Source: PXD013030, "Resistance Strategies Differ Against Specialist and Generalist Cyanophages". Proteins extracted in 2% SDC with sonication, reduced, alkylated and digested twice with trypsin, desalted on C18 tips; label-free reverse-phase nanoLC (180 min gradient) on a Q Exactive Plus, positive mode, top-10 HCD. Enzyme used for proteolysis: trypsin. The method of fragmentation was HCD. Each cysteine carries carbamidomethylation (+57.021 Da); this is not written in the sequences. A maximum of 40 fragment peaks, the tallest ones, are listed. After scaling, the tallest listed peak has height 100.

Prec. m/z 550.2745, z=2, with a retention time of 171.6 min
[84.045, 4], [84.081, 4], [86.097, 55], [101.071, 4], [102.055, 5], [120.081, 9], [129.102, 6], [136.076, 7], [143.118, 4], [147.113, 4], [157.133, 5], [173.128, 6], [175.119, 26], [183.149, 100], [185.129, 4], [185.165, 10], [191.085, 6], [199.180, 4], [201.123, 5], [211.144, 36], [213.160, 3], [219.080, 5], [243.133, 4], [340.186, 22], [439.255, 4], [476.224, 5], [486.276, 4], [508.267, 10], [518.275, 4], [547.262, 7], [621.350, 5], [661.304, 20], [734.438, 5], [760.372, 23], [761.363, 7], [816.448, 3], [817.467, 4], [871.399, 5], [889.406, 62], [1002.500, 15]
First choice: PIEVNAWDR (high)
Chemical formula: C49H74N14O15; Calculated monoisotopic mass: 1098.5458 Da; Mass error: -10.3 ppm; Share of listed intensity explained: 64%; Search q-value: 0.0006; Peptide ends: one end was not made by the enzyme
Peak annotations: 84.045 = immonium E-H2O | 86.097 = immonium L/I | 102.055 = immonium E | 175.119 = y1 | 183.149 = a2 | 211.144 = b2 | 243.133 = int. IE | 340.186 = b3 | 439.255 = b4 | 476.224 = y3 | 547.262 = y4 | 661.304 = y5 | 760.372 = y6 | 871.399 = y7-H2O | 1002.500 = y8